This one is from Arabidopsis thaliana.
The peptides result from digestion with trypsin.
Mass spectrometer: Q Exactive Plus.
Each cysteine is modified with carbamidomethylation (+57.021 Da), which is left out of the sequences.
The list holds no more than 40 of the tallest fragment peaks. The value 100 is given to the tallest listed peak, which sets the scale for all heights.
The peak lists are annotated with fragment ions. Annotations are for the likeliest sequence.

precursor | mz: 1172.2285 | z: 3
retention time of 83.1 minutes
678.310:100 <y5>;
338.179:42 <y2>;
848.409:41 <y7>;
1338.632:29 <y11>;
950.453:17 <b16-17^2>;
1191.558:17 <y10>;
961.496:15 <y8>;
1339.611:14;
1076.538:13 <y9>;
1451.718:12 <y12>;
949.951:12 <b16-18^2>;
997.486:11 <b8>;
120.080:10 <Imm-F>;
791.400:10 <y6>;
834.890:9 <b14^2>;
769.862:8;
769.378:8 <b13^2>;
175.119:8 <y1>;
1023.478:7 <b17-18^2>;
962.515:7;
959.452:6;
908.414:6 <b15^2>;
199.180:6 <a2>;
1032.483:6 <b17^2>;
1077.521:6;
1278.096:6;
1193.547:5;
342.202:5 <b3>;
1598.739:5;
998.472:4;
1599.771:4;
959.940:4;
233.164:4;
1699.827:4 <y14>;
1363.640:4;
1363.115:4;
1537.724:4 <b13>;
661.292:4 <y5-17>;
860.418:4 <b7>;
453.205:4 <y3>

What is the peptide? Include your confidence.
ILDFFSHHPESLNMFTFLFDDIGIPQDYR
ID confidence: secure, 99%

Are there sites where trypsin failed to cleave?
Zero.